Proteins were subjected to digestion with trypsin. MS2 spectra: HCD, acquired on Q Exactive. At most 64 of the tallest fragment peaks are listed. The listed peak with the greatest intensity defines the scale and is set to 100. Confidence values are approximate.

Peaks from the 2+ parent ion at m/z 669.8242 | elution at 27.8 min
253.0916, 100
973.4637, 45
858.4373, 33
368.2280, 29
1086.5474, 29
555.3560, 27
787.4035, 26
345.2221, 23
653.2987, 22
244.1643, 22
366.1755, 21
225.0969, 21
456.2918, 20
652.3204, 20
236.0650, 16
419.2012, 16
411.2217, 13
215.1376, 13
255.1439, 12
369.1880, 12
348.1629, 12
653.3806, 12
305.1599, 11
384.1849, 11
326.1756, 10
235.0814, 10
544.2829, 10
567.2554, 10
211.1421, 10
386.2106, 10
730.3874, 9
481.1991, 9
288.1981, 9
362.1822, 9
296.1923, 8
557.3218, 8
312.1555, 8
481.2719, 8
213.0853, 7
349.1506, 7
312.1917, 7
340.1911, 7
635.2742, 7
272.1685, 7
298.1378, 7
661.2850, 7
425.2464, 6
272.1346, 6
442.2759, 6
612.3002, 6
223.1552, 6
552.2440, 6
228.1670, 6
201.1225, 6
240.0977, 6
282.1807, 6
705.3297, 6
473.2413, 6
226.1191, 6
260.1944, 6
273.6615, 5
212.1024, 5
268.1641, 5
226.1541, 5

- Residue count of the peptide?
  Length: 13 residues.

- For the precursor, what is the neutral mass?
  Taking the proton mass 1.00728 off the m/z and then multiplying by 2 gives 1337.634 Da.

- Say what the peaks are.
  386.21 -> y3, 473.24 -> y4, 544.28 -> y5, 730.39 -> y7, 787.40 -> y8, 858.44 -> y9, 973.46 -> y10, 1086.55 -> y11, 612.30 -> y12 2+, 253.09 -> b2, 366.18 -> b3, 481.20 -> b4, 552.24 -> b5, 272.13 -> y2-NH3, 369.19 -> y3-NH3, 235.08 -> b2-H2O, 348.16 -> b3-H2O, 225.10 -> a2, 212.10 -> internal PN

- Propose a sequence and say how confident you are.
  DHLDAGSVASPNR (99%)

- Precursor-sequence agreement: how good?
  The error is +1.1 ppm relative to the theoretical m/z of 669.8235.

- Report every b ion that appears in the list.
  b2, b3, b4 and b5.

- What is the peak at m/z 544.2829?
  What appears at m/z 544.2829 is y5, namely the last 5 residues (ASPNR), charge 1+.